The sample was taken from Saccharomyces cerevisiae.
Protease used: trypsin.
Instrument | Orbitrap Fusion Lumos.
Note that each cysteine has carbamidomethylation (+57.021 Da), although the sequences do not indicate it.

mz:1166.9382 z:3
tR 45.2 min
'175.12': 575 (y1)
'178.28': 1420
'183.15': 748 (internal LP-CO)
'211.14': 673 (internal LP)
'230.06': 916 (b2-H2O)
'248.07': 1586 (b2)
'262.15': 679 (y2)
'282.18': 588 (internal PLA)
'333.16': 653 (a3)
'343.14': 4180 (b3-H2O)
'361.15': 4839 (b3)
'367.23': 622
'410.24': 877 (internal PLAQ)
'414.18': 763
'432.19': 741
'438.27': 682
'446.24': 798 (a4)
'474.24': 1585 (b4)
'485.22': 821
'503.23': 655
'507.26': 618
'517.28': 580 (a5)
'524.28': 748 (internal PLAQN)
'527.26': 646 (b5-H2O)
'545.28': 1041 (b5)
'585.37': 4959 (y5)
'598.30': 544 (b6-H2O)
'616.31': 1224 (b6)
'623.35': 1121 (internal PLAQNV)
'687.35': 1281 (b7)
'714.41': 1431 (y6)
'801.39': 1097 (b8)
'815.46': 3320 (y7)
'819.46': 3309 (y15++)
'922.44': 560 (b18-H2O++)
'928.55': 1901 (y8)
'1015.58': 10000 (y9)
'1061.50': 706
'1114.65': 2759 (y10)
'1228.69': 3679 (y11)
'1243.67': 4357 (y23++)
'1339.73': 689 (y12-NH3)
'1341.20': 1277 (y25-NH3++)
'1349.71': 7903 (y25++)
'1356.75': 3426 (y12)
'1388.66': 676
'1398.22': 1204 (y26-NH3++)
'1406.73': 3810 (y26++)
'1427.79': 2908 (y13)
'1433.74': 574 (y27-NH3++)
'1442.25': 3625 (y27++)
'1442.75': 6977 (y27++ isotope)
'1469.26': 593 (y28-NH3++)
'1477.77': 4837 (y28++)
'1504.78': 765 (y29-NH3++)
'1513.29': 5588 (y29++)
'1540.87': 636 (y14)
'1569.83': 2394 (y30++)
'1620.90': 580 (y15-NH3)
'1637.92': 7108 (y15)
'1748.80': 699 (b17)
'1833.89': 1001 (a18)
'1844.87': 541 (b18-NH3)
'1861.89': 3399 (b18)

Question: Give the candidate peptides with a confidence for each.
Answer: CSIIAAANPN[Deamidated]GGRYNSTLPLAQNVSLTEPILSR, probability 98%

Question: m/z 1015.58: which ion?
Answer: The peak at m/z 1015.58 is y9: the last 9 residues (SLTEPILSR), charge 1+.

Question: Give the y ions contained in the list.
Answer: y1, y2, y5, y6, y7, y8, y9, y10, y11, y12, y13, y14, y15, y23, y25, y26, y27, y28, y29 and y30.